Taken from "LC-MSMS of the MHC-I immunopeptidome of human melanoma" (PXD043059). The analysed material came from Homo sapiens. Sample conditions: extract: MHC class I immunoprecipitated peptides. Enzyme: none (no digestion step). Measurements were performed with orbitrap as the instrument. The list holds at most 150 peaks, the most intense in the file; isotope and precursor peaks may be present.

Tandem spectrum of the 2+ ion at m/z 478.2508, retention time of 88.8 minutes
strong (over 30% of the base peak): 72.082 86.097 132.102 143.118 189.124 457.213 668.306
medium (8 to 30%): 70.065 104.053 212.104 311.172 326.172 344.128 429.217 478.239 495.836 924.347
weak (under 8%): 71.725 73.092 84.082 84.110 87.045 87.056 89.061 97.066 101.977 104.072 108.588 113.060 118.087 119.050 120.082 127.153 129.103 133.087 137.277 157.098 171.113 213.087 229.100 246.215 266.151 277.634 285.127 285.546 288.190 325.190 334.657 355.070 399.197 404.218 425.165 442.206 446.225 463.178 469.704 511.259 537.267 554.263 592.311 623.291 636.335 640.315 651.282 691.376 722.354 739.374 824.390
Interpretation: MPDLPNVGL
Estimated probability: 99%
Formula: C42H70N10O13S; Theoretical neutral mass: 954.4845 Da; Precursor error: +2.7 ppm; Matched intensity: 78%; Cleavages seen: 7 of 8; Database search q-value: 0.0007; Organism: Homo sapiens; Neutral mass: 954.487 Da
Assignments: immonium P at 70.07 | immonium V at 72.08 | immonium L/I at 86.10 | immonium N at 87.06 | immonium M at 104.05 | VG-CO internal at 129.10 | y1 at 132.10 | VG internal at 157.10 | y2-H2O at 171.11 | y2 at 189.12 | PN internal at 212.10 | PD internal at 213.09 | b2 at 229.10 | y3 at 288.19 | PNV internal at 311.17 | PDL internal at 326.17 | b3 at 344.13 | a4 at 429.22 | b4 at 457.21 | PDLPN internal at 537.27 | b5 at 554.26 | PDLPNV internal at 636.34 | a6 at 640.32 | b6-NH3 at 651.28 | b6 at 668.31 | b8 at 824.39